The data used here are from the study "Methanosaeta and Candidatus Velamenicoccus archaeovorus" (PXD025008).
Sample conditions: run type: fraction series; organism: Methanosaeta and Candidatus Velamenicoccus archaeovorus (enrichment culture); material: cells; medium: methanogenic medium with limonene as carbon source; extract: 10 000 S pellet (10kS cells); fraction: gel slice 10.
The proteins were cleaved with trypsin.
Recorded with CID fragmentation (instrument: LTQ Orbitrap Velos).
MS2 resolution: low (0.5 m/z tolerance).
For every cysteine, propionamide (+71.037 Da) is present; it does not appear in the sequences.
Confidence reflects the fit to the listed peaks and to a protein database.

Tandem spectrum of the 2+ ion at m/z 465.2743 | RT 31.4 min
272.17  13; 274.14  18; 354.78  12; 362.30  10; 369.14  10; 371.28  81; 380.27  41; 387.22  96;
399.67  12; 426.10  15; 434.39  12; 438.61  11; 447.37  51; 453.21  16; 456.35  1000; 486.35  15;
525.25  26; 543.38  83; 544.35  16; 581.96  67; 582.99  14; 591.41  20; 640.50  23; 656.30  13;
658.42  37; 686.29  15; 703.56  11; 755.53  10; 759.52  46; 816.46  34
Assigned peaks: 543.38 = y5 | 658.42 = y6 | 759.52 = y7 | 380.27 = y7²⁺ | 816.46 = y8 | 640.50 = y6-H2O | 371.28 = y7-H2O²⁺ | 525.25 = b6-H2O | 387.22 = b4 or y3 | 456.35 = p-H2O²⁺ | 544.35 = y5 iso1
Rank 1: LGTDGVIVR
Match confidence: 99%
PTMs: none | Precursor mass error: -0.1 ppm | Backbone bonds with an ion: 4 of 8 | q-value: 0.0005 | Precursor neutral mass: 928.534 Da